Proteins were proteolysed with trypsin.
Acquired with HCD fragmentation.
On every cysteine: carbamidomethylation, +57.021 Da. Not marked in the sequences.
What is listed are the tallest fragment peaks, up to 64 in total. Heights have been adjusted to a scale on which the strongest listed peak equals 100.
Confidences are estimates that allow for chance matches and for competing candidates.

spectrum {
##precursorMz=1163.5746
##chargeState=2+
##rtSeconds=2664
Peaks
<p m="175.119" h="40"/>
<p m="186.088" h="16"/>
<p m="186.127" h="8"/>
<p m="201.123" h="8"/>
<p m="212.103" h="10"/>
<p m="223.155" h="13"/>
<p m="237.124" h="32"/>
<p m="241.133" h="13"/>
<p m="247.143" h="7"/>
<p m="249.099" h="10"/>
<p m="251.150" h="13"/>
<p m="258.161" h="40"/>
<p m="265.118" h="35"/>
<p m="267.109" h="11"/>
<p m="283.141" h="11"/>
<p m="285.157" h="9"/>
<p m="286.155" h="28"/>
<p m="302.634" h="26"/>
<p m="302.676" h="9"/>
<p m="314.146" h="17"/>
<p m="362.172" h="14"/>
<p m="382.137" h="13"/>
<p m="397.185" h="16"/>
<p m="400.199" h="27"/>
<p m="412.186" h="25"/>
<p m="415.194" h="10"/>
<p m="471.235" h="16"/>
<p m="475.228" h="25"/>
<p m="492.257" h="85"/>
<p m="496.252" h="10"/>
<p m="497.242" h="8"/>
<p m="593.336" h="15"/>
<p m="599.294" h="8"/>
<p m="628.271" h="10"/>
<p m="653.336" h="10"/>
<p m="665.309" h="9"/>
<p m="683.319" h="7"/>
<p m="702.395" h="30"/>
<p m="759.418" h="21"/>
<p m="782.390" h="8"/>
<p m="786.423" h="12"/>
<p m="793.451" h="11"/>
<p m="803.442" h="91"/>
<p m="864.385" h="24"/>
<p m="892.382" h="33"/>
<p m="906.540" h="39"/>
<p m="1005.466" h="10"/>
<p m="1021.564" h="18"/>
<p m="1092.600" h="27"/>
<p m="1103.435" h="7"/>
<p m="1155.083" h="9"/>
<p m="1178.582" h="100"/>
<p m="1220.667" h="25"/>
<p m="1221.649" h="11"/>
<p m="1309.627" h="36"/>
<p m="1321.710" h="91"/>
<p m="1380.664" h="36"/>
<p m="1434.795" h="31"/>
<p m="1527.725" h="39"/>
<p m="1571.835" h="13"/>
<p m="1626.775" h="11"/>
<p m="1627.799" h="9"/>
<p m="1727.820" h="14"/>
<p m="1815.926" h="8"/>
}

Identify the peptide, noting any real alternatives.
WVNAQTVFAMPYDTPIPGYR
Match confidence: almost certain

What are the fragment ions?
- y1, 175.119
- int NA, 186.088
- int TV, 201.123
- int VF, 247.143
- a2, 258.161
- int VNA, 285.157
- b2, 286.155
- int NAQ, 314.146
- b3, 400.199
- int NAQT, 415.194
- b4, 471.235
- y4-NH3, 475.228
- y4, 492.257
- b5, 599.294
- b6-NH3, 683.319
- y6, 702.395
- b7-NH3, 782.390
- y7-NH3, 786.423
- y7, 803.442
- y10, 1178.582
- y11, 1309.627
- y12, 1380.664
- y13, 1527.725

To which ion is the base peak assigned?
The peak at m/z 1178.582 belongs to y10, i.e. the last 10 residues (PYDTPIPGYR), charge 1+.

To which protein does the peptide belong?
Alpha-1,4 glucan phosphorylase (EmuJ_000501600, A0A068Y3L6), residues 217 to 236 (other genes whose proteins hold it: 1).

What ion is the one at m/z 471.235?
Identity of m/z 471.235: b4 - the first 4 residues (WVNA), charge 1+.